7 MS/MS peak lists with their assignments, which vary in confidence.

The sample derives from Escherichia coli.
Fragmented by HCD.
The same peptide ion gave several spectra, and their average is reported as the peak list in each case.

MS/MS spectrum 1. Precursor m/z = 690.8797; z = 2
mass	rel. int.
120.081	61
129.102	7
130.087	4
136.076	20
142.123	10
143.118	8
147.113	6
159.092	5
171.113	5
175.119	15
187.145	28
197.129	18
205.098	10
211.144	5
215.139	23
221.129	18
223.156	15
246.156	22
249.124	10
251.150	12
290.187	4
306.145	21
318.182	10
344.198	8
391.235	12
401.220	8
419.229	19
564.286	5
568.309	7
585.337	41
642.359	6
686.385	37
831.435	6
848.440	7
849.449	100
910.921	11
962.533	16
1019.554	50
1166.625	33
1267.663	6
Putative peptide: ITFGIYTPLEAR
Match confidence: very high
Share of listed intensity explained: 87% | Bond coverage: 9 of 11
Fragment annotation: imm F 120.081 | imm Y 136.076 | int GI-CO 143.118 | int GI 171.113 | y1 175.119 | a2 187.145 | b2-H2O 197.129 | int FG 205.098 | int PL 211.144 | b2 215.139 | int TF-CO 221.129 | y2 246.156 | int TF 249.124 | int TFG 306.145 | int FGI 318.182 | b3-H2O 344.198 | a4 391.235 | b4-H2O 401.220 | b4 419.229 | y5-NH3 568.309 | y5 585.337 | y6 686.385 | y7-H2O 831.435 | y7 849.449 | y8 962.533 | y9 1019.554 | y10 1166.625 | y11 1267.663

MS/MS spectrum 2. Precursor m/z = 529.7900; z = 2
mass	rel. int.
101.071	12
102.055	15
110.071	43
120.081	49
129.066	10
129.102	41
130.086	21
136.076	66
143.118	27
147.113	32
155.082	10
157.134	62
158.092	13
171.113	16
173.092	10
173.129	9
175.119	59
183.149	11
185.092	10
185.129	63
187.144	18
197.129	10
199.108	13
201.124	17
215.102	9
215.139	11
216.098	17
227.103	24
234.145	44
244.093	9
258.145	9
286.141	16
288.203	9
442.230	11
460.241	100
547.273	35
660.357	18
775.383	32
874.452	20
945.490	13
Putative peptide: IAVDLSPESK
Match confidence: very high
Share of listed intensity explained: 64% | Bond coverage: 8 of 9
Fragment annotation: imm E 102.055 | y1-H2O 129.102 | y1-NH3 130.086 | int AV-CO 143.118 | y1 147.113 | a2 157.134 | int AV 171.113 | int LS-CO 173.129 | int SP 185.092 | b2 185.129 | int PE-CO 199.108 | int LS 201.124 | int VD 215.102 | int PE 227.103 | y2 234.145 | int AVD 286.141 | y4-H2O 442.230 | y4 460.241 | y5 547.273 | y6 660.357 | y7 775.383 | y8 874.452 | y9 945.490

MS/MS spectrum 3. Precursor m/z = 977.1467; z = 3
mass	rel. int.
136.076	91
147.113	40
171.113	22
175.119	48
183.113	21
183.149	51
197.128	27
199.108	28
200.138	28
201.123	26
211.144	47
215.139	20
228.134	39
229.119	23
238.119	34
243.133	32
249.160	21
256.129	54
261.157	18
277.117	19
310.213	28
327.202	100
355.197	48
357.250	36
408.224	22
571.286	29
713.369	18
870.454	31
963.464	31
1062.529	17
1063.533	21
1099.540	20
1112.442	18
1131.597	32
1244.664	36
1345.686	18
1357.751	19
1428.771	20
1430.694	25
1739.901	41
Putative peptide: IAGRTYDDEDLLKYVDVGATYYFNK
Match confidence: high
Share of listed intensity explained: 21% | Bond coverage: 6 of 24
Fragment annotation: imm Y 136.076 | y1 147.113 | y2 261.157 | y3 408.224 | y4 571.286 | y8 963.464 | y9 1062.529 | y9 isotope 1063.533

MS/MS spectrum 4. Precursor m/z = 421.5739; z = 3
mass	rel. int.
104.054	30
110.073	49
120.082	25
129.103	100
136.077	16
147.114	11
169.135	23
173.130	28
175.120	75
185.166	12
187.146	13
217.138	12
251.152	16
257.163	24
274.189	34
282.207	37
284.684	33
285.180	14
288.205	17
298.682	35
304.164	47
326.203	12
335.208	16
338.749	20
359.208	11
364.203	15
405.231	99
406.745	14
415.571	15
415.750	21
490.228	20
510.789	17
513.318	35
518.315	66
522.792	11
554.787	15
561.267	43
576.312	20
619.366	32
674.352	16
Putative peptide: IRKDMTLMVR
Match confidence: very high
Share of listed intensity explained: 37% | Bond coverage: 6 of 9
Fragment annotation: imm M 104.054 | y1 175.120 | b4^2 257.163 | y2 274.189 | b6-H2O^2 364.203 | y3 405.231 | precursor-H2O^3 415.571 | b4 513.318 | y4 518.315 | y5 619.366

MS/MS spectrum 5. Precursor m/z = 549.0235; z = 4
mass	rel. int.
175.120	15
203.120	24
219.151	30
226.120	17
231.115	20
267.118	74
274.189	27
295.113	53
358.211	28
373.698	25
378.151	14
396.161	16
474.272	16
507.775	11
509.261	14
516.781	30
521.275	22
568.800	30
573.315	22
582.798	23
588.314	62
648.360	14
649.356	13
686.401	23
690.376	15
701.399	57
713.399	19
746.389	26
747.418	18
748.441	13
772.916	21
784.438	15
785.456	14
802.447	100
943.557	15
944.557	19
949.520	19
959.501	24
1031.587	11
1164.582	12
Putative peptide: ISDLLHHSGGFPADPQYPNK
Match confidence: high
Share of listed intensity explained: 15% | Bond coverage: 5 of 19
Fragment annotation: y3 358.211 | y6^2 373.698 | b10^2 509.261 | y4 521.275 | b11^2 582.798 | y6 746.389 | b11 1164.582

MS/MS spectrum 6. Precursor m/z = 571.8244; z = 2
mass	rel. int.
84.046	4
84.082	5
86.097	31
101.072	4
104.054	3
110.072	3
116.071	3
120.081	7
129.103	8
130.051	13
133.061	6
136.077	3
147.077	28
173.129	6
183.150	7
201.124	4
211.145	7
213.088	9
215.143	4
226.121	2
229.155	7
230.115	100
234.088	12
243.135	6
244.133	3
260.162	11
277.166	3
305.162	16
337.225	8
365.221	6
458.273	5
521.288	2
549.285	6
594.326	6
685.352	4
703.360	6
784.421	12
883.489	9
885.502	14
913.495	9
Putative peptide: KGDEIAAVVLQ
Match confidence: high
Share of listed intensity explained: 31% | Bond coverage: 4 of 10
Fragment annotation: imm E-H2O 84.046 | imm K-NH3 84.082 | imm L/I 86.097 | imm Q 101.072 | y1-NH3 130.051 | y1 147.077 | y2-NH3 243.135 | y2 260.162 | b7 685.352 | b8 784.421 | b9 883.489

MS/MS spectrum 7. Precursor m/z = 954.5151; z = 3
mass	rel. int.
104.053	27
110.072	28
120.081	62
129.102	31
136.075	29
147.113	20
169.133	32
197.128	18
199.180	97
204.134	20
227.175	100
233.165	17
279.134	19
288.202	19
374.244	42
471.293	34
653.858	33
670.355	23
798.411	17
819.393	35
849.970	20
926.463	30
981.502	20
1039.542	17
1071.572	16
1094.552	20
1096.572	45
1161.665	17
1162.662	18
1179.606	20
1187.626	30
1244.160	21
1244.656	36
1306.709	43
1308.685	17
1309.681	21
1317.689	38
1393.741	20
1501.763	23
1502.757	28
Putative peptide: ILFLNN(+0.98)AINHGIFSPLGIQQSHELGK
Match confidence: low
Other candidates: ILFLN(+0.98)NAINHGIFSPLGIQQSHELGK (low); ILFLNNAIN(+0.98)HGIFSPLGIQQSHELGK (very low)
Same sequence; the site is what is uncertain.
Fragment annotation for the leading candidate: imm H 110.072 | imm F 120.081 | y1-H2O 129.102 | y1 147.113 | a2 199.180 | y2 204.134 | b2 227.175 | b3 374.244 | y12^2 653.858 | y6 670.355 | y7 798.411 | y8 926.463 | y18^2 981.502 | y9 1039.542 | y10 1096.572 | y22-NH3^2 1179.606 | y23^2 1244.656 | y12 1306.709 | y24-NH3^2 1309.681 | y13 1393.741